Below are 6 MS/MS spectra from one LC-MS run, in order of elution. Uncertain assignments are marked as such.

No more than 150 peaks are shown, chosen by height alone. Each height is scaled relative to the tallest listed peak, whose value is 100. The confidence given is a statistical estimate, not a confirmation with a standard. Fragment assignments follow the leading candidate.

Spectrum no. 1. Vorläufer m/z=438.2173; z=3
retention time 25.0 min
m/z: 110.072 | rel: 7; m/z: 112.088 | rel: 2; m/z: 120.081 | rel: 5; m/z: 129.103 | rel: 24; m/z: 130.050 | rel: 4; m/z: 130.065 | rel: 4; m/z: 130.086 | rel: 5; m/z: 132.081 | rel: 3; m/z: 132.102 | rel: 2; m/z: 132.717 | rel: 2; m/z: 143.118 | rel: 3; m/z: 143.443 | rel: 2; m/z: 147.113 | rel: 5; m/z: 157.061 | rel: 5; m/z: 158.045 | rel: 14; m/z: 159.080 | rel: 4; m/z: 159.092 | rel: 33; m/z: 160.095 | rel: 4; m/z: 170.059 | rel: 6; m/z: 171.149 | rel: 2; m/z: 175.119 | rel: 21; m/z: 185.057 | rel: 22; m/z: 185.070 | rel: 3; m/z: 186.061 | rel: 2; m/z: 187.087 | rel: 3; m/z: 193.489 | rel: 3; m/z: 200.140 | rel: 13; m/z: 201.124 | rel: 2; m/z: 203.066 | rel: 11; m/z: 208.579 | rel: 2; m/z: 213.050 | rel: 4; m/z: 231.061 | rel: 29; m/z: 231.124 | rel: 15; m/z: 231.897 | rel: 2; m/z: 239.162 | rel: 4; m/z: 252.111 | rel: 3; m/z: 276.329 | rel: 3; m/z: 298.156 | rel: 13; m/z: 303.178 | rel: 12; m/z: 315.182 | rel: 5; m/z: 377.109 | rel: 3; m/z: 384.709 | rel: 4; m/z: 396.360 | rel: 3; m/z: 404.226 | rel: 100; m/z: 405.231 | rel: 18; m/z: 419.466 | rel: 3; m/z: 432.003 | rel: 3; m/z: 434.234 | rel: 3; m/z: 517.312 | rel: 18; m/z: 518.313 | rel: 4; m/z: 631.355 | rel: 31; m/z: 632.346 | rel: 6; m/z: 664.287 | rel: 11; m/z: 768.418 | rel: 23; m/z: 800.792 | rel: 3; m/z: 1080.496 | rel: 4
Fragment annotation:
- y1, 175.119
- y2, 303.178
- y3, 404.226
- y4, 517.312
- y5, 631.355
- y6, 768.418
- y6^2, 384.709
- b2, 231.061
- b2-18, 213.050
- b5-18, 664.287
- a2, 203.066
- internal-HN, 252.111
- internal-WK, 315.182
- imm. H, 110.072
- imm. R-17, 112.088
- imm. W, 159.092
- imm. W 13C, 160.095
- y3 13C, 405.231
- y4 13C, 518.313
Sequence: N[+0.9840]DWKHNITQR, probability 99%
PTMs: deamidation on N1
Protein match: Gastric inhibitory polypeptide (GIP, P09681)
Neutral mass: 1311.630 Da

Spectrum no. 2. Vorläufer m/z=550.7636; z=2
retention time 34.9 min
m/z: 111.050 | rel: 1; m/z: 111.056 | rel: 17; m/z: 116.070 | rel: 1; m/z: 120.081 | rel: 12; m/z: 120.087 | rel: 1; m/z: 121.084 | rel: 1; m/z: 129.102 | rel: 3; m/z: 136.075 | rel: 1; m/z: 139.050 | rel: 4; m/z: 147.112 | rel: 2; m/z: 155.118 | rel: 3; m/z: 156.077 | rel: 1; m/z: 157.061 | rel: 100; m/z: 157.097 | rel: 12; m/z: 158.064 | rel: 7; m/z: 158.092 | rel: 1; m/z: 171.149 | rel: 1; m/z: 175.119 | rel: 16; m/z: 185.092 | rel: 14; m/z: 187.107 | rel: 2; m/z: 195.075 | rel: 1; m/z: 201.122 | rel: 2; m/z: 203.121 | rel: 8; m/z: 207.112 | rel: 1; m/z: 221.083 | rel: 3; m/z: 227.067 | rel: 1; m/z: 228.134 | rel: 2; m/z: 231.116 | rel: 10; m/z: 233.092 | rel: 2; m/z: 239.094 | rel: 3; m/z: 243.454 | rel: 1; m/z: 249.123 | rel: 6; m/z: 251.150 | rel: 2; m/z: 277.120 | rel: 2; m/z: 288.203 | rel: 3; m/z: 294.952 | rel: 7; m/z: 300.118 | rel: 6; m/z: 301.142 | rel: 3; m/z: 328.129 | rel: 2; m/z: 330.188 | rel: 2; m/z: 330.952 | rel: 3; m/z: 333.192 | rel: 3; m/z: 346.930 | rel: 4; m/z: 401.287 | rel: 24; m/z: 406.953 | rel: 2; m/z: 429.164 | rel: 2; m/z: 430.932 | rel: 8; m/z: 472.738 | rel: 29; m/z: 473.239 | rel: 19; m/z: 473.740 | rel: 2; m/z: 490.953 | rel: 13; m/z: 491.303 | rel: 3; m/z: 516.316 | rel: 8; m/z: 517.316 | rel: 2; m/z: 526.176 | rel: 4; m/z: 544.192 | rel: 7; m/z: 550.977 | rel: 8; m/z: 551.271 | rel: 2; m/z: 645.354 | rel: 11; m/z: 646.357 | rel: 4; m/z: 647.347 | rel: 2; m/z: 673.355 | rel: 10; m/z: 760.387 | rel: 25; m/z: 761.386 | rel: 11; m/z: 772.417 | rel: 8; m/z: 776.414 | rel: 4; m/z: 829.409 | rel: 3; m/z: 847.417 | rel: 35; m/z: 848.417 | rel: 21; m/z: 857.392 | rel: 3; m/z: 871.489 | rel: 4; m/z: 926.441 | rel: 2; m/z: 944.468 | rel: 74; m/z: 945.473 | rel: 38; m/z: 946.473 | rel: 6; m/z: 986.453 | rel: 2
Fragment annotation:
- y1, 175.119
- y2, 288.203
- y3, 401.287
- y4, 516.316
- y5, 645.354
- y6, 760.387
- y7, 847.417
- y8, 944.468
- y8^2, 472.738
- b1, 157.061
- y1-17, 158.092
- y7-18, 829.409
- internal-PS-28, 157.097
- internal-PS, 185.092
- internal-PSD, 300.118
- internal-PSDE, 429.164
- internal-PSDED, 544.192
- b1 13C, 158.064
- y8^2 13C, 473.239
- y8^2 13C2, 473.740
- y4 13C, 517.316
- y5 13C, 646.357
- y6 13C, 761.386
- y7 13C, 848.417
- y8 13C, 945.473
- y8 13C2, 946.473
Sequence: [+42.0106]-NPSDEDLLR, probability 99%
PTMs: acetylation on the N-terminus
Protein match: Gastric inhibitory polypeptide (GIP, P09681)
Neutral mass: 1099.513 Da

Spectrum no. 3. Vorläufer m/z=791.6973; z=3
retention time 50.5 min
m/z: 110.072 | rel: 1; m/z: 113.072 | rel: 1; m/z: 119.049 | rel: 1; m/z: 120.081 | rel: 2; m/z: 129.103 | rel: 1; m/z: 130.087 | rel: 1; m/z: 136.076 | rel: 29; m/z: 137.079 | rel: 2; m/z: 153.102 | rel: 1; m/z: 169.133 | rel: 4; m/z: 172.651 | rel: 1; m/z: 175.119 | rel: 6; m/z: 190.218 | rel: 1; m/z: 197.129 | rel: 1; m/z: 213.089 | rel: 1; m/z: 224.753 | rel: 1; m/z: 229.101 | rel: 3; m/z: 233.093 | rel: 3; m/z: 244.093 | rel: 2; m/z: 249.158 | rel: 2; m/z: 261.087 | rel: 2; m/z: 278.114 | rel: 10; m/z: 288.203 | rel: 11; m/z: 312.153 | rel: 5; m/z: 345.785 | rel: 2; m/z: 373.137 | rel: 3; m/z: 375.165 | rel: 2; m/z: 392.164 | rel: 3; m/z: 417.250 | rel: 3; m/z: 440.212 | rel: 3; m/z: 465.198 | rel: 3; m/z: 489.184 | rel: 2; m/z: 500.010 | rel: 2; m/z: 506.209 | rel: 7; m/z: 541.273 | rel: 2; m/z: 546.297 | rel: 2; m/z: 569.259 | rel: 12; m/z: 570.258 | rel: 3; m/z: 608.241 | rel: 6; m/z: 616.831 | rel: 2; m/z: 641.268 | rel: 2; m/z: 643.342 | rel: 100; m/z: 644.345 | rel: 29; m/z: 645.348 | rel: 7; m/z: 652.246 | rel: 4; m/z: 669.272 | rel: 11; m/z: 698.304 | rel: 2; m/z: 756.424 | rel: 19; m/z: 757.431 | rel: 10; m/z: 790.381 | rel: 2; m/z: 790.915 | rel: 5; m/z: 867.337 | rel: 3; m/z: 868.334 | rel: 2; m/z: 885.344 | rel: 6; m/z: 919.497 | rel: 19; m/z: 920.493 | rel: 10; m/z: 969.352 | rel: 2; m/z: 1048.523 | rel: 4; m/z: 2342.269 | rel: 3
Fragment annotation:
- y1, 175.119
- y2, 288.203
- y3, 417.250
- y4, 546.297
- y5, 643.342
- y6, 756.424
- y7, 919.497
- y8, 1048.523
- b2, 278.114
- b3, 375.165
- b4, 506.209
- b5, 669.272
- b7, 885.344
- b2-17, 261.087
- b4-17, 489.184
- b5-17, 652.246
- b7-18, 867.337
- internal-PV-28, 169.133
- internal-PV, 197.129
- internal-PM, 229.101
- internal-DQ, 244.093
- internal-PVD, 312.153
- internal-DQE, 373.137
- internal-PMY, 392.164
- internal-PVDQ, 440.212
- internal-PVDQE, 569.259
- internal-PMYSE, 608.241
- imm. Y, 136.076
- imm. Y 13C, 137.079
- internal-PVDQE 13C, 570.258
- y5 13C, 644.345
- y5 13C2, 645.348
- y6 13C, 757.431
- b7-18 13C, 868.334
- y7 13C, 920.493
Sequence: YNPMYSEPVDQEYLPEELR isolated at M+1, probability 90%
PTMs: none
Protein match: ATPase WRNIP1 (WRNIP1, Q96S55)
Neutral mass: 2372.070 Da (M+1 peak)

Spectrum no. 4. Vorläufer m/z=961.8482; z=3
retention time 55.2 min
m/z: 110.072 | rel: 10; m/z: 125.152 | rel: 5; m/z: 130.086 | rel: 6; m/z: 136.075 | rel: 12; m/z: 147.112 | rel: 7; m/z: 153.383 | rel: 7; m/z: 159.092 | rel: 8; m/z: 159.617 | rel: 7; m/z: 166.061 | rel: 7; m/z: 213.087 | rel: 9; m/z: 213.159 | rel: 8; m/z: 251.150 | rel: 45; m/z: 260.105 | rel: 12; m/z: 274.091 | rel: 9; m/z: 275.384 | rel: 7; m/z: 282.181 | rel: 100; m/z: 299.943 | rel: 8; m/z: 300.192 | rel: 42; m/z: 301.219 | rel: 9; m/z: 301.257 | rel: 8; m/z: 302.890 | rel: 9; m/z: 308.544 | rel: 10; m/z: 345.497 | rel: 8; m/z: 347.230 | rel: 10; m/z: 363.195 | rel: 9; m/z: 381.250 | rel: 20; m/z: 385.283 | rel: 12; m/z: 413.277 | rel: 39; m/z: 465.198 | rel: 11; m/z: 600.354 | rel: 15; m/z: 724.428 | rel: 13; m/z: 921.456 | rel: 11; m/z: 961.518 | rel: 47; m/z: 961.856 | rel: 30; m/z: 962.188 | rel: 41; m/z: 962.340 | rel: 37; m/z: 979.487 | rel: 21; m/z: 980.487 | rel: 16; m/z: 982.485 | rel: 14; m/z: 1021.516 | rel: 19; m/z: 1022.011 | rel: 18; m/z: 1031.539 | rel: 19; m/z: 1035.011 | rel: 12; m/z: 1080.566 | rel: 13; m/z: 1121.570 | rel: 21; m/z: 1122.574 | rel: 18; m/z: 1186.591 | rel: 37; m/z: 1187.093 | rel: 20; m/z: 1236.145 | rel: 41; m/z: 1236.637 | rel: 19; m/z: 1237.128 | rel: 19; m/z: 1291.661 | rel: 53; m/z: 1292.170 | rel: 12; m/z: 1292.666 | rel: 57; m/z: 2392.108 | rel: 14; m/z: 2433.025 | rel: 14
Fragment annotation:
- y1, 147.112
- y9, 1080.566
- y18^2, 1186.591
- y19^2, 1236.145
- y20^2, 1292.666
- y1-17, 130.086
- imm. H, 110.072
- imm. Y, 136.075
- y18^2 13C, 1187.093
- y19^2 13C, 1236.637
- y19^2 13C2, 1237.128
Sequence: [+43.0058]-KQLVRHRLFREHC[+57.0215]VC[+57.0215]VQGNYIK, probability 60%
Neutral mass: 2882.523 Da

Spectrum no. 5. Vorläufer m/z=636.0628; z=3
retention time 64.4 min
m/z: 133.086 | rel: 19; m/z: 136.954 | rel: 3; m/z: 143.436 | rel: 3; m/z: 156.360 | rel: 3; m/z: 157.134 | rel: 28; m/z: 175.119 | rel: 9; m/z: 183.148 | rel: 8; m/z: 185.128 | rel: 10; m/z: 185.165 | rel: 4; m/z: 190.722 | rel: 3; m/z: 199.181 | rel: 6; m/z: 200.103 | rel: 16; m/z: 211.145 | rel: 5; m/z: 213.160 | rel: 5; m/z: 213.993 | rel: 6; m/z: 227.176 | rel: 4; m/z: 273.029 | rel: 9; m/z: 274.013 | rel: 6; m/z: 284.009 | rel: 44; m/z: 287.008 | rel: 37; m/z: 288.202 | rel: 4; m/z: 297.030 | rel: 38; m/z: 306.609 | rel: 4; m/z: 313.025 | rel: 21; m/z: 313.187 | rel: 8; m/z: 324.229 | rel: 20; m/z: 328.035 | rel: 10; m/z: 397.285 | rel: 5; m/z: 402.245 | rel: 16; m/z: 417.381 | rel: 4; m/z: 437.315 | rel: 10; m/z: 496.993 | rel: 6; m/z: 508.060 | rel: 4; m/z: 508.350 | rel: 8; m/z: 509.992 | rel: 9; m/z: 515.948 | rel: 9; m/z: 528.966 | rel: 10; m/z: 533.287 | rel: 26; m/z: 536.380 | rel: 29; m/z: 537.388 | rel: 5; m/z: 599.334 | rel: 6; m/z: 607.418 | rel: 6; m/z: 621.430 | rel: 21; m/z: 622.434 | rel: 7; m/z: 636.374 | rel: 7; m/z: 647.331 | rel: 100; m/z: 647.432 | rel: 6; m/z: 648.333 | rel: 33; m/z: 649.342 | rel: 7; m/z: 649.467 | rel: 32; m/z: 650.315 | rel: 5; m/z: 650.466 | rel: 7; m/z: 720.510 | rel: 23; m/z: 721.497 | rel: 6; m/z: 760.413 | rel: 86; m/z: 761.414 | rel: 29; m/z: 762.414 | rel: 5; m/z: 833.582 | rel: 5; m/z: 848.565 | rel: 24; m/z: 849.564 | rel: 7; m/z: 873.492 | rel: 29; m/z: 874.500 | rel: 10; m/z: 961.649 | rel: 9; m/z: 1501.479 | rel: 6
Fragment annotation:
- y1, 175.119
- y2, 288.202
- y3, 402.245
- y4, 533.287
- y5, 647.331
- y6, 760.413
- y7, 873.492
- b2, 185.128
- b5, 508.350
- b6, 621.430
- b7, 720.510
- b8, 833.582
- a2, 157.134
- internal-PL-28, 183.148
- internal-LV-28, 185.165
- internal-LL-28, 199.181
- internal-AQ, 200.103
- internal-PL, 211.145
- internal-LV, 213.160
- internal-LL, 227.176
- internal-LAQ, 313.187
- internal-PLL, 324.229
- internal-PLLL, 437.315
- internal-PLLLV, 536.380
- internal-PLLLVL, 649.467
- internal-PLLLV 13C, 537.388
- b6 13C, 622.434
- y5 13C, 648.333
- y5 13C2, 649.342
- internal-PLLLVL 13C, 650.466
- y6 13C, 761.414
- y6 13C2, 762.414
- y7 13C, 874.500
Sequence: LAPLLLVLAQLINMNLR isolated at M+1, probability 90%
PTMs: none
Protein match: UDP-glucose:glycoprotein glucosyltransferase 1 (UGGT1, Q9NYU2)
Neutral mass: 1905.167 Da (M+1 peak)

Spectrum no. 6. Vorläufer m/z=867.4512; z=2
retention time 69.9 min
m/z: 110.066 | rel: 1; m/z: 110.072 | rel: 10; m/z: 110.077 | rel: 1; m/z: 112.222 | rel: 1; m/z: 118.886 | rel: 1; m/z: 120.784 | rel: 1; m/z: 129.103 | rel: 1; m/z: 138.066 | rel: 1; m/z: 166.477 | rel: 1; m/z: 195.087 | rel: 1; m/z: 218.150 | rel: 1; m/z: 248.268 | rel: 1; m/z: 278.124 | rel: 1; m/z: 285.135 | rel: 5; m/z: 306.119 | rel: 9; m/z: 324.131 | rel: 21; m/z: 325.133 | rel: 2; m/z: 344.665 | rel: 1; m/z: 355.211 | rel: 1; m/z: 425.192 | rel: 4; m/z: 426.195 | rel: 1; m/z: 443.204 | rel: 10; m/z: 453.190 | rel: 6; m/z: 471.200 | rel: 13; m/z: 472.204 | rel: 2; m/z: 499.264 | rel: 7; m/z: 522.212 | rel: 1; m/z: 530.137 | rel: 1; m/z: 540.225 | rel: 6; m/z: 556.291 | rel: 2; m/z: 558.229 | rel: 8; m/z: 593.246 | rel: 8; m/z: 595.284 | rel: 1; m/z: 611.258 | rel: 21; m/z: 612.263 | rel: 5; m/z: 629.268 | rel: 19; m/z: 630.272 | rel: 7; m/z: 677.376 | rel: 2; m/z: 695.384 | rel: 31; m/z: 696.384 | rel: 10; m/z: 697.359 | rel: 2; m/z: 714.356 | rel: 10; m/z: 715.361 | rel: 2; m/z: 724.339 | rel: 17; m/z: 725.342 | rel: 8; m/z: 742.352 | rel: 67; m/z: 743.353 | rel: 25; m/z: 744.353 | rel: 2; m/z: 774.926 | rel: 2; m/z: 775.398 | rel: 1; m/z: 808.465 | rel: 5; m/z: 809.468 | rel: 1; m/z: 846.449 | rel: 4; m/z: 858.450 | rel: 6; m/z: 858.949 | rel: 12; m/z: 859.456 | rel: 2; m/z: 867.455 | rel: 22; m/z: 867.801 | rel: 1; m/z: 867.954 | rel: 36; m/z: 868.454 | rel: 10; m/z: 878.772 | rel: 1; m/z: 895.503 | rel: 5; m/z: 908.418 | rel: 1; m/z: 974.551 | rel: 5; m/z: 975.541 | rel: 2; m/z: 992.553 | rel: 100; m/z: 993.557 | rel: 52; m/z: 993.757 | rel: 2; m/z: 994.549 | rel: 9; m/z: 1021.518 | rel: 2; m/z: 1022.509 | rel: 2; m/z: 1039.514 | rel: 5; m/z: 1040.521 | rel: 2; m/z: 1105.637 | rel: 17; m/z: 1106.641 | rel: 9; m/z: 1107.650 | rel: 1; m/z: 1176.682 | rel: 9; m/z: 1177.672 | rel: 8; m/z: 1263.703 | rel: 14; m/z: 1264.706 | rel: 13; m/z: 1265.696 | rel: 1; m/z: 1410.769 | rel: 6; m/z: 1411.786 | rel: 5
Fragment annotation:
- y2, 218.150
- y3, 355.211
- y5, 499.264
- y7, 695.384
- y8, 808.465
- y9, 895.503
- y10, 992.553
- y11, 1105.637
- y12, 1176.682
- y13, 1263.703
- y14, 1410.769
- b3, 324.131
- b4, 471.200
- b5, 558.229
- b6, 629.268
- b7, 742.352
- b10, 1039.514
- y1-18, 129.103
- y7-18, 677.376
- y10-18, 974.551
- y10-17, 975.541
- b3-18, 306.119
- b4-18, 453.190
- b5-18, 540.225
- b6-18, 611.258
- b7-18, 724.339
- b9-18, 908.418
- b10-18, 1021.518
- a4, 443.204
- a7, 714.356
- p-18^2, 858.450
- p-17^2, 858.949
- p^2, 867.455
- internal-GH, 195.087
- internal-HF, 285.135
- imm. H, 110.072
- b3 13C, 325.133
- b4 13C, 472.204
- b6-18 13C, 612.263
- b6 13C, 630.272
- y7 13C, 696.384
- a7 13C, 715.361
- b7-18 13C, 725.342
- b7 13C, 743.353
- b7 13C2, 744.353
- y8 13C, 809.468
- p-17^2 13C, 859.456
- p^2 13C, 867.954
- p^2 13C2, 868.454
- y10 13C, 993.557
- b10 13C, 1040.521
- y11 13C, 1106.641
- y11 13C2, 1107.650
- y13 13C, 1264.706
Sequence: EGHFSALPSLPVGSHAK, probability 99%
PTMs: none
Protein match: Gastric inhibitory polypeptide (GIP, P09681)
Neutral mass: 1732.888 Da

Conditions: Sample source (organism): Homo sapiens. Proteins were proteolysed with trypsin. The data were collected using HCD fragmentation.